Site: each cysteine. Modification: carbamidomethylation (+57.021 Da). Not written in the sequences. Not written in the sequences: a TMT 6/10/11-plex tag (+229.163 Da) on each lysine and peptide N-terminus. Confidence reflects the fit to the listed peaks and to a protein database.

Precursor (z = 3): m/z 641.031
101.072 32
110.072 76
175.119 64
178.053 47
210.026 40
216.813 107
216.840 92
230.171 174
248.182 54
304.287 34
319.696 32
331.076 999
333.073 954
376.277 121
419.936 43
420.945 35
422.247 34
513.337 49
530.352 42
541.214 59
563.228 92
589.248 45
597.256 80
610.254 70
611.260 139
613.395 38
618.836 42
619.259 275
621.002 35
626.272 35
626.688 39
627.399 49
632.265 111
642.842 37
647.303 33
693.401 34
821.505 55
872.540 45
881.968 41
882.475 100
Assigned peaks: 230.171 (cleaved tag), 376.277 (y1), 422.247 (b6^2), 530.352 (y3), 627.399 (y4), 821.505 (y6)
Peptide candidates: {"TGTPTRPCPPPPGK": 0.90}
Chemical formula: C79[13C]8H143N21[15N]2O23S | Backbone bonds with an ion: 5 of 13 | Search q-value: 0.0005 | Protein match: Epidermal growth factor receptor pathway substrate 15 (Eps15, A0A8I5YC99) | Residues: 812-825 | Organism: Rattus norvegicus | Measured neutral mass: 1920.071 Da

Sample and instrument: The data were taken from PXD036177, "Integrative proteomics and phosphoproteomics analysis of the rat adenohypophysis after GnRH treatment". The sample was prepared from Rattus norvegicus. Recorded for this sample: material: adenohypophysis; multiplexed conditions: negative control and GnRH (gonadorelin) treated. Proteins were cut into peptides with trypsin. Tandem mass spectra were obtained on Q Exactive HF by means of HCD fragmentation.